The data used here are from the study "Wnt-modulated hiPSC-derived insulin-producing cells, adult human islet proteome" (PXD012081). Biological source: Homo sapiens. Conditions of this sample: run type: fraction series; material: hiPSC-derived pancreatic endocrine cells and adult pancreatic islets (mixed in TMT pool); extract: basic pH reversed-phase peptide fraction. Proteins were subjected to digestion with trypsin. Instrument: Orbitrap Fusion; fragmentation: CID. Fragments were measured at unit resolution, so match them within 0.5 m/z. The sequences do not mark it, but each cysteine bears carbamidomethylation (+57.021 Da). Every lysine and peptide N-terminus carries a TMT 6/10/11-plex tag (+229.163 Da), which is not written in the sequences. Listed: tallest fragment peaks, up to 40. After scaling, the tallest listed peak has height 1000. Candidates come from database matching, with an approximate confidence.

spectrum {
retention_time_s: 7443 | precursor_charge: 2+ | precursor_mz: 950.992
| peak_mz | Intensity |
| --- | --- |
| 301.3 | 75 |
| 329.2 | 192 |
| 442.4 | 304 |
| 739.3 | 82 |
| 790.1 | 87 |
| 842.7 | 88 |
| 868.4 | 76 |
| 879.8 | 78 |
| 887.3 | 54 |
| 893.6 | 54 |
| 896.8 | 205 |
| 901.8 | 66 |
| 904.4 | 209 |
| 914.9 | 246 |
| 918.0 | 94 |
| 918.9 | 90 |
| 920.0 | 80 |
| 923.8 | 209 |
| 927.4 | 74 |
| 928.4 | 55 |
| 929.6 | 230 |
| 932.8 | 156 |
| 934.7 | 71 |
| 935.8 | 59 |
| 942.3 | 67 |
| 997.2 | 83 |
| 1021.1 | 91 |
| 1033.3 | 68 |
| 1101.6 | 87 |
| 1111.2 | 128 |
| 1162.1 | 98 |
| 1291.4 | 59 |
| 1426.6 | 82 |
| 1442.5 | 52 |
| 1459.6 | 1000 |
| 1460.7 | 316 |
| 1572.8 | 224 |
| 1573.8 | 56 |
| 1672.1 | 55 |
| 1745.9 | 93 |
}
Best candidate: VIPAEEENPAFWNR
Probability correct: 0.99
Also possible: none found
Mods: only the fixed ones | Calculated mass: 1899.9682 Da | Bond coverage: 8 of 13 | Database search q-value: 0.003 | Taxon: Homo sapiens | Neutral mass: 1899.969 Da | Specificity: one end was not made by the enzyme | Order taken from the database: P3-A4, P9-F11, W12-R14
Peak labels:
1459.6 y12
1460.7 y12 iso1
442.4 b2
1572.8 y13
904.4 y7
329.2 b1
1111.2 b8
790.1 y6
997.2 b7
1426.6 b11
739.3 b5
868.4 b6
301.3 a1
1033.3 y8
1291.4 y10
1573.8 y13 iso1
887.3 y7-NH3
1442.5 y12-NH3